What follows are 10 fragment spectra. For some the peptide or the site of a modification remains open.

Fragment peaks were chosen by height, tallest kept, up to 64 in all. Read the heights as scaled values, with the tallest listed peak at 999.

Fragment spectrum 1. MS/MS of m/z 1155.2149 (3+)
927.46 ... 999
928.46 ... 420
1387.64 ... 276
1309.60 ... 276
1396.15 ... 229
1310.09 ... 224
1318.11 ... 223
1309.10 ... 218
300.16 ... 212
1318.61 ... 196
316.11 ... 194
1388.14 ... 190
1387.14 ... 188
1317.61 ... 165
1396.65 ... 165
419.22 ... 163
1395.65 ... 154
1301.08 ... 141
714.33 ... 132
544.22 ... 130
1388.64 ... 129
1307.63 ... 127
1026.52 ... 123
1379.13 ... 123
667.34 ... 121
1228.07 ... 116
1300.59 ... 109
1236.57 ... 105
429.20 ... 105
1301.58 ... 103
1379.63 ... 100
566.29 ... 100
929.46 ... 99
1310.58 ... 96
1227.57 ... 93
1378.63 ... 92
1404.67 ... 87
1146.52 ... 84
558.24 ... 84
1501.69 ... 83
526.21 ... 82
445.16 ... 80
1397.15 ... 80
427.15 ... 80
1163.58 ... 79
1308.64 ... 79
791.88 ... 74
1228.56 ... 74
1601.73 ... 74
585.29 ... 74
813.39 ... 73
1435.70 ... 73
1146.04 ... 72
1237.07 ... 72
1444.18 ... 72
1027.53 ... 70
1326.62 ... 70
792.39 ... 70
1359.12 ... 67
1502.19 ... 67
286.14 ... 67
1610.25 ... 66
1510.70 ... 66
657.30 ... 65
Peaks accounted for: none
Sequence: no reliable match

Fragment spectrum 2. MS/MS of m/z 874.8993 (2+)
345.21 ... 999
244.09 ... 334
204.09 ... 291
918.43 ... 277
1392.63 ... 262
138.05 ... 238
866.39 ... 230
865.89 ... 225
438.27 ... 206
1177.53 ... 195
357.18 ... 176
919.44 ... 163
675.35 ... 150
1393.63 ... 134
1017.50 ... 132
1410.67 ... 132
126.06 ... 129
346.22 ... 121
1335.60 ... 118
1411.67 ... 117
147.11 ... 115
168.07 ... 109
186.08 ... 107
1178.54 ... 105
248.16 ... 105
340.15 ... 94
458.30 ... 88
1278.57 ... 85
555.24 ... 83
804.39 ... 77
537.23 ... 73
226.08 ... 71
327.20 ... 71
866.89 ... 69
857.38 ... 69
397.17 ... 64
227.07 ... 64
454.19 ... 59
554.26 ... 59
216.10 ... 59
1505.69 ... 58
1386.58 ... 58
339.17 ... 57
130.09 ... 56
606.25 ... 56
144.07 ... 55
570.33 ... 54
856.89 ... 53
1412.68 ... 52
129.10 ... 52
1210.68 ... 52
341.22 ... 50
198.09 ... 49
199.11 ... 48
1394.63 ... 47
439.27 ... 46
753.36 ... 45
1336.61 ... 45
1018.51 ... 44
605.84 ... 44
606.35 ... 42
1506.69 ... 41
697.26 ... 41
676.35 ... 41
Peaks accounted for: none
Sequence: not identified

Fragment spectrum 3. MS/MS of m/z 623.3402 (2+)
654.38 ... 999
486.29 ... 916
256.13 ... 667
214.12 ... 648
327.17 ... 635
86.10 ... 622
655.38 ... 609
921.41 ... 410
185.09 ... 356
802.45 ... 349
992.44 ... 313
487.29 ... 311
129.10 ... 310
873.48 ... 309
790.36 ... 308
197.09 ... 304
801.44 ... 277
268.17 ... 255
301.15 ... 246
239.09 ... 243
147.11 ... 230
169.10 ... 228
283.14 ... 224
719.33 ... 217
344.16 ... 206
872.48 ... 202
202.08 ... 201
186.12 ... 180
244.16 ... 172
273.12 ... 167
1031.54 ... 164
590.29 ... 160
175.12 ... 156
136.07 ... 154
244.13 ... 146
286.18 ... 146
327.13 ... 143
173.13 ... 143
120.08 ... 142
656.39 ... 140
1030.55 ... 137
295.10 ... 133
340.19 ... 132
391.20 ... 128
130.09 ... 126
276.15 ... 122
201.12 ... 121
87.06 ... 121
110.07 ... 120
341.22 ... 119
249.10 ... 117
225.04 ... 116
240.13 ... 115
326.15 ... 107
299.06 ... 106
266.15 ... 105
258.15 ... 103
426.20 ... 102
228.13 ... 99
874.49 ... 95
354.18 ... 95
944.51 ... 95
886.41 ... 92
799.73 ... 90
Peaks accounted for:
- 175.12: y1
- 256.13: y2-H2O
- 258.15: a2
- 268.17: b2-H2O
- 286.18: b2
- 340.19: b3-NH3
- 790.36: y7
- 802.45: b7
- 872.48: y8-NH3
- 873.48: b8
- 874.49: b8 iso1
Sequence: ERAVQAM[+15.9949]AVVR
Confidence: confident, 99%

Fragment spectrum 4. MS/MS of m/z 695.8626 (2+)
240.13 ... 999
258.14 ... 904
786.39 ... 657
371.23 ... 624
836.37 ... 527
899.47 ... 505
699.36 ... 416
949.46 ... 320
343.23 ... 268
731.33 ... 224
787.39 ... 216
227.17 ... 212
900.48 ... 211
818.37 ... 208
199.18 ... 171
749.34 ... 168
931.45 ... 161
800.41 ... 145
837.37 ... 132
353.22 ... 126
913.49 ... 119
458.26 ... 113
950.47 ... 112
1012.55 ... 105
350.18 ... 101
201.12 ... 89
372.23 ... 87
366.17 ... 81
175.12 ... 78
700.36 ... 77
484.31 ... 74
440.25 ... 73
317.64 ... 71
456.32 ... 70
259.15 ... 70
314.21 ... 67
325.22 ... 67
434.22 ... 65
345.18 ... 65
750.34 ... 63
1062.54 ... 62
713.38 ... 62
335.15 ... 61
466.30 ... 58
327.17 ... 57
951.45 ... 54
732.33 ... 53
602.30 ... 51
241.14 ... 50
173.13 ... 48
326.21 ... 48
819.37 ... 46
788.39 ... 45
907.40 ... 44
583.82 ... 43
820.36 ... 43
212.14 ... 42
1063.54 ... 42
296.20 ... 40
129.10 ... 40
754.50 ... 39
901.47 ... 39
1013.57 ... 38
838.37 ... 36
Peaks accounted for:
- 173.13: a2
- 175.12: y1
- 201.12: b2
- 240.13: b3-H2O
- 258.14: b3
- 327.17: b4-H2O
- 345.18: b4
- 350.18: b7++
- 440.25: b5-H2O
- 458.26: b5
- 699.36: b7
- 700.36: b7 iso1
- 786.39: b8
- 787.39: b8 iso1
Sequence: [+42.0106]-GTGSLLKSHYER via the M+1 peak
Confidence: leaning, 65%
Other candidates: DVKPSNM[+15.9949]LVNTR via the M+1 peak, doubtful, 15%
The fragments do not clearly separate these candidates.

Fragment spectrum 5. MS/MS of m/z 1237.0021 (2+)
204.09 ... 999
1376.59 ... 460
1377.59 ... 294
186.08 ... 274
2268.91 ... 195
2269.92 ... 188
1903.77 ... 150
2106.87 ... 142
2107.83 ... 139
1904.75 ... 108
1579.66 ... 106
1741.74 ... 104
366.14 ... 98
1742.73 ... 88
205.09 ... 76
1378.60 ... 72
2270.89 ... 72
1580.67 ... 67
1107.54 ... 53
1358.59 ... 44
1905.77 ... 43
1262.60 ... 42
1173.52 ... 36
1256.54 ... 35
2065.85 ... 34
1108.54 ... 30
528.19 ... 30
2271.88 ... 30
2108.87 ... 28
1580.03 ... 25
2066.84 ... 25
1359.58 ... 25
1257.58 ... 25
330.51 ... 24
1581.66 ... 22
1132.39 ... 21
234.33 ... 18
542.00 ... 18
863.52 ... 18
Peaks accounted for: none
Sequence: none found

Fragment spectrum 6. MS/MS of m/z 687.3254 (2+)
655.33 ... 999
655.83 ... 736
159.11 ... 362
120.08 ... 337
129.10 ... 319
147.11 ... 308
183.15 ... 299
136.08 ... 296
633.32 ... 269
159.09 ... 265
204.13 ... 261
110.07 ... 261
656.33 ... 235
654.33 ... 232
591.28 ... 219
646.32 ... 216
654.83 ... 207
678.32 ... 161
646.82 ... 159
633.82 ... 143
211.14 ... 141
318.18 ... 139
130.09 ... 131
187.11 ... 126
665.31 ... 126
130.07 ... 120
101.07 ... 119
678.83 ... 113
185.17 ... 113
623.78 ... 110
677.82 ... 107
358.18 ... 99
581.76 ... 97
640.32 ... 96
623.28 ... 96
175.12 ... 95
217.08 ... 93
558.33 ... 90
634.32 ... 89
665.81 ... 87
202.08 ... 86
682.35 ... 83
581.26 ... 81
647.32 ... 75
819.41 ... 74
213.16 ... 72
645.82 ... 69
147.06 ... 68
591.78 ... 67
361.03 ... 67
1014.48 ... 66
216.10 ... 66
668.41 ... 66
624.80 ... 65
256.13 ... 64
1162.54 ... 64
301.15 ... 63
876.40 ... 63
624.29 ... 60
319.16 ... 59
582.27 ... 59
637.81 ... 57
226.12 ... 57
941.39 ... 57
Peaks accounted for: none
Sequence: unassigned

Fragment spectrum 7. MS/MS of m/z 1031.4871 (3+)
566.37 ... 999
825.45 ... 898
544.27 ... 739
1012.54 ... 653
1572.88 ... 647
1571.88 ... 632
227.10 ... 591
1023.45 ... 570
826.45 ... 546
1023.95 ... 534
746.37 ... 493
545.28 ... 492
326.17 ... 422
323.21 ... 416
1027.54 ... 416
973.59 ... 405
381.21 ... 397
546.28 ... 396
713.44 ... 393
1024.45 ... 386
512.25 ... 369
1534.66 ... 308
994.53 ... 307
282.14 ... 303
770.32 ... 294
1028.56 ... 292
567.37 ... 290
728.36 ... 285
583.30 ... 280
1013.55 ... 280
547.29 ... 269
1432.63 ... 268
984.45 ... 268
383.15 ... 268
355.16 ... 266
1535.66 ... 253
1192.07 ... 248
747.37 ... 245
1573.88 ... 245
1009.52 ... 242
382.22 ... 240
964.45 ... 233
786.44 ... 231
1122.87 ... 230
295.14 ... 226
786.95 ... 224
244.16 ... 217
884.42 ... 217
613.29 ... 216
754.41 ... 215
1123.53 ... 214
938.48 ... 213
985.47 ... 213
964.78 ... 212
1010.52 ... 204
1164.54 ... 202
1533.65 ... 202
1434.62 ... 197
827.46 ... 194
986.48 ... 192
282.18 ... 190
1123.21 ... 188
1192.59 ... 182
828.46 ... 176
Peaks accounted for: none
Sequence: no confident match

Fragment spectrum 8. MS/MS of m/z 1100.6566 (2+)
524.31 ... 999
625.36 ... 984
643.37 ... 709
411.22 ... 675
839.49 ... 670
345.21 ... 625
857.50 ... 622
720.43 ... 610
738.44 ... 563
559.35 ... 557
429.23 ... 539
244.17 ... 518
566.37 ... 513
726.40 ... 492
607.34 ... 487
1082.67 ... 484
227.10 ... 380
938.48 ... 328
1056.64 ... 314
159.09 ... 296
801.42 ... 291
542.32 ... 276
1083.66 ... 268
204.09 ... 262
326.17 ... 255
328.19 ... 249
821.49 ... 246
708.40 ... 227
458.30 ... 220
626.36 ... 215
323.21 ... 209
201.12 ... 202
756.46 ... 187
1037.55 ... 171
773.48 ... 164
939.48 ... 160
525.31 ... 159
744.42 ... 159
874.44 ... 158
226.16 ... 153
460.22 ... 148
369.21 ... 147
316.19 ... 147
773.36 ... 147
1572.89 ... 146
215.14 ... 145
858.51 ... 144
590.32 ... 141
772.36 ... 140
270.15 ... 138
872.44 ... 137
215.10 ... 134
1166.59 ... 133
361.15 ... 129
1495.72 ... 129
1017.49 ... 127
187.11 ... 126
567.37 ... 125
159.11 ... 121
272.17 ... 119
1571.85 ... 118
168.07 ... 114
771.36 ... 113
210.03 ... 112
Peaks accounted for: none
Sequence: unknown

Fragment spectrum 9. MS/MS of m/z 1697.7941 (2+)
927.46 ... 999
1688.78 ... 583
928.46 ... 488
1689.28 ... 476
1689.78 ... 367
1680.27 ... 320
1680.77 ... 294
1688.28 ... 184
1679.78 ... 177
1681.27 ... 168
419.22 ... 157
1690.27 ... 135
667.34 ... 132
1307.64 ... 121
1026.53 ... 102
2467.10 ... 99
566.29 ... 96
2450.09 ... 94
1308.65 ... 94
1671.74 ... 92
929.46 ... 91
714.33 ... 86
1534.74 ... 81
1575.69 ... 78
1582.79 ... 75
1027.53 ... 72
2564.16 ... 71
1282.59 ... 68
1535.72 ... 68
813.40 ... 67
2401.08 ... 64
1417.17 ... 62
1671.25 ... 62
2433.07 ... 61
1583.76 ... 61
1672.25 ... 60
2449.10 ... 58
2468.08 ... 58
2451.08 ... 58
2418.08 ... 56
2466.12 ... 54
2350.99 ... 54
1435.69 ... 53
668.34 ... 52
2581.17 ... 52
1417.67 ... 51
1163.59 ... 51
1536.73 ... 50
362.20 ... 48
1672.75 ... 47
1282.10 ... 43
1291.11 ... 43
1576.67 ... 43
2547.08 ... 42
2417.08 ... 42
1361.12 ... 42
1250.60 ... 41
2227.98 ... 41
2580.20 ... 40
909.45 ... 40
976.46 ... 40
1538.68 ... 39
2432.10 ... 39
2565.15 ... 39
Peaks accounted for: none
Sequence: unidentified

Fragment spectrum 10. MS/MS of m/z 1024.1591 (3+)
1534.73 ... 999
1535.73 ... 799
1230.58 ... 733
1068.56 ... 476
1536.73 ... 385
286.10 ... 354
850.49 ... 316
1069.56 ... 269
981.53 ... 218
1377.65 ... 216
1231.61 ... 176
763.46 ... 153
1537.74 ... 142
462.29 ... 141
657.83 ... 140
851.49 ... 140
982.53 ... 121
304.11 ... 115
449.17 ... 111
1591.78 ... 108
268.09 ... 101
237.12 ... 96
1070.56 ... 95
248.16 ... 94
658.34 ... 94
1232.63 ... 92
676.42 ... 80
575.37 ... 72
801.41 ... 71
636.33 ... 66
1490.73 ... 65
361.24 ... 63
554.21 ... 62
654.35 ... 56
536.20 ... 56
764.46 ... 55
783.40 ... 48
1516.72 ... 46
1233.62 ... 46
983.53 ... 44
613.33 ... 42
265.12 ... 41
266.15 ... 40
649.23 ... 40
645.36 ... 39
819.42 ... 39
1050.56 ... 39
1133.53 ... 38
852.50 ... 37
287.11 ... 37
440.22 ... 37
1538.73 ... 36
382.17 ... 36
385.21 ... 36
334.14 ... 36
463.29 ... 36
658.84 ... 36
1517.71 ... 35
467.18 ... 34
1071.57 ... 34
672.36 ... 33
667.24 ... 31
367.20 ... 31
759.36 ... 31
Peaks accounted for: none
Sequence: none found

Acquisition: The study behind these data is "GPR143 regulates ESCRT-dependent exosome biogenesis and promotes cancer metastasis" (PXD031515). The sample is from Homo sapiens. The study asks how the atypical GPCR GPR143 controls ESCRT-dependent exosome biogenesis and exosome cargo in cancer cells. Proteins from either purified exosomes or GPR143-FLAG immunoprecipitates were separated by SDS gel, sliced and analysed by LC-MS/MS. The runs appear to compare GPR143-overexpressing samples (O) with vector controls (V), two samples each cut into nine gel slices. Instrument of acquisition: Q Exactive. Fragment tolerance: 0.5 m/z.